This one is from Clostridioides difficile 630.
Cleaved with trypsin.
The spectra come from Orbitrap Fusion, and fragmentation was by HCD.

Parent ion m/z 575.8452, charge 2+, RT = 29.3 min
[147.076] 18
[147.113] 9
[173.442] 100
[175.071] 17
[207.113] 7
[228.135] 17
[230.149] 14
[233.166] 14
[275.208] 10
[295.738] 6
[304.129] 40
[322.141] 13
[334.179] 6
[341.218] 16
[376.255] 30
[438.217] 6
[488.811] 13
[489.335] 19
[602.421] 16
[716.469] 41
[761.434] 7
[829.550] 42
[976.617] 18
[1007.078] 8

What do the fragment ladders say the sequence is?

The neutral mass of the precursor (m/z 575.8452, 2+) is 1149.676 Da.

y fragments, read from the C-terminus, starting with one water and one proton (19.018):
y1 147.113: +128.095 = K
y2 275.208: +128.095 = K
y3 376.255: +101.047 = T
y4 489.335: +113.080 = L/I
y5 602.421: +113.086 = L/I
y6 716.469: +114.048 = N
y7 829.550: +113.081 = L/I
y8 976.617: +147.067 = F
How far from the last y ion to MH+? 174.07 = a gap consistent with A + C, or S + S

The b series goes from the N-terminus, and its starting value is a proton (1.007):
b2 175.071: +174.064 = a gap consistent with A + C, or S + S
b3 322.141: +147.070 = F

The steps fix [174.064 Da]FLNLLTKK, where a mass stands for residues that they leave open. I and L are not distinguished.

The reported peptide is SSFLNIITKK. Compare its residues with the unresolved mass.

SS accounts for the 174.064 gap (calc. 174.064).
Whole peptide: calculated 1149.676 Da, measured 1149.676.

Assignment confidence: 99%
Annotated peaks:
ion	m/z
a2	147.076
y1	147.113
b2	175.071
internal LN	228.135
internal TK	230.149
y2	275.208
b3-H2O	304.129
b3	322.141
internal LNI	341.218
y3	376.255
y8²⁺	488.811
y4	489.335
y5	602.421
y6	716.469
y7	829.550
y8	976.617